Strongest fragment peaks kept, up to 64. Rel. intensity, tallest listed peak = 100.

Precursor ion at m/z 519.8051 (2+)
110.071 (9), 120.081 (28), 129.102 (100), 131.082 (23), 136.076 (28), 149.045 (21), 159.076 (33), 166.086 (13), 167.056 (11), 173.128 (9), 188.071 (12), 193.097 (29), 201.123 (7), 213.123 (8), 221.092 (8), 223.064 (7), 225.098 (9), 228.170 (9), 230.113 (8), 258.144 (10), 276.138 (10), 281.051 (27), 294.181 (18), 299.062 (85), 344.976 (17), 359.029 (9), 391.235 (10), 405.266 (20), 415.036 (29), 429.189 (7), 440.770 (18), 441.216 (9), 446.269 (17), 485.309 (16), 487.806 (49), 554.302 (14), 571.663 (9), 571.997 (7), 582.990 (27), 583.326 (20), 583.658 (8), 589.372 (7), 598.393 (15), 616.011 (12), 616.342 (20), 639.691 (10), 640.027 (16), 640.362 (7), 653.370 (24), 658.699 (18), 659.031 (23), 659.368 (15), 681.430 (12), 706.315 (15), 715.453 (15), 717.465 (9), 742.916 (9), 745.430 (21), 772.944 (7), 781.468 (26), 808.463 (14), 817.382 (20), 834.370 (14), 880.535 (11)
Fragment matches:
- 166.086: y1 +F
- 294.181: y2 +K
- 441.216: y3 +M(+15.99)
- 554.302: y4 +L
- 653.370: y5 +V
- 781.468: y6 +K
- 391.235: y6++
- 880.535: y7 +V
- 440.770: y7++
- 159.076: b2 +SA
- 258.144: b3 +V
- 485.309: b5 +KV
- 598.393: b6 +L
- 745.430: b7 +M(+15.99)
- 589.372: y5-CH4SO
- 717.465: y6-CH4SO
- 681.430: b7-CH4SO
- 131.082: a2
- 487.806: precursor-CH4SO++
- 120.081: imm. F
Potential peptides:
1) SAVKVLM(+15.99)KF (99%)
Mods: oxidation on M7
Monoisotopic mass: 1037.5943 Da
Bond coverage: 7 of 8
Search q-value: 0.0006
Observed mass: 1037.596 Da
Order not fixed by the main ion series: S1-A2

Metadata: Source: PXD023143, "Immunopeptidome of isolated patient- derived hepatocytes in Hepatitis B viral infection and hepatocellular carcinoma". The analysed material came from Homo sapiens. Recorded for this sample: extract: HLA-I bound peptides (immunoprecipitation). Digestion protocol: none (no protease). Precursors were fragmented using HCD; instrument: Orbitrap Fusion Lumos.